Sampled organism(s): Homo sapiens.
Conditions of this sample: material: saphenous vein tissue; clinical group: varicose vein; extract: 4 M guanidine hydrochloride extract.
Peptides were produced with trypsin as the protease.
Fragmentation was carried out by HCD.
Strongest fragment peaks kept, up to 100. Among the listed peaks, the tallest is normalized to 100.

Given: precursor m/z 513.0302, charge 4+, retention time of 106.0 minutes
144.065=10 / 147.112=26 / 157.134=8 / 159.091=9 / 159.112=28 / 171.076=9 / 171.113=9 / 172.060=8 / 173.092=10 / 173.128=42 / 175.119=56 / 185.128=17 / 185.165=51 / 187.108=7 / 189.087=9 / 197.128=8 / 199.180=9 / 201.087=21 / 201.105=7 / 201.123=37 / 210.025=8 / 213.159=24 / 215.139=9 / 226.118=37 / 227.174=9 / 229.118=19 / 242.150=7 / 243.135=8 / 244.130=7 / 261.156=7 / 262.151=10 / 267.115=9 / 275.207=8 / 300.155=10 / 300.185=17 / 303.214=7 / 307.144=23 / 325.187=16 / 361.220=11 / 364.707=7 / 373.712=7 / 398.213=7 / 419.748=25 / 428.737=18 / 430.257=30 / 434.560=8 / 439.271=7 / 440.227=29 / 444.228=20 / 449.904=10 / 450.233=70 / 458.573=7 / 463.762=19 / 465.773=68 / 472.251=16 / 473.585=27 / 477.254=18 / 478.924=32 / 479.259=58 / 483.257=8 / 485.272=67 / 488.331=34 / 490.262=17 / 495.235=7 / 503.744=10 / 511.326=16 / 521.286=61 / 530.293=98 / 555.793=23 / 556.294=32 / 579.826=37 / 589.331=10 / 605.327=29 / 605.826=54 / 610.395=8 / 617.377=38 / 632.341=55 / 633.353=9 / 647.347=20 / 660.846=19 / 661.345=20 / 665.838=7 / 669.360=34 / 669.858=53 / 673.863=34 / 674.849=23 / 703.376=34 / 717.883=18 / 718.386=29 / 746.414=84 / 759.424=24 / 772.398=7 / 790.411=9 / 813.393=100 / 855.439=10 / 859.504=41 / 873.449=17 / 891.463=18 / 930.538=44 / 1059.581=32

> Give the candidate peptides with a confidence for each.
KLQDFASTVEALEEGKKR
Chance of being right: 99%

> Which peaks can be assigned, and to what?
175.119 y1; 300.155 int(VEA); 300.185 y5-H2O^2; 303.214 y2; 364.707 y6-H2O^2; 373.712 y6^2; 430.257 y7^2; 465.773 y8^2; 485.272 b4; 488.331 y4; 521.286 y9-H2O^2; 530.293 y9^2; 579.826 y10^2; 617.377 y5; 632.341 b5; 673.863 y12^2; 703.376 b6; 746.414 y6; 772.398 b7-H2O; 790.411 b7; 859.504 y7; 873.449 b8-H2O; 891.463 b8; 930.538 y8; 1059.581 y9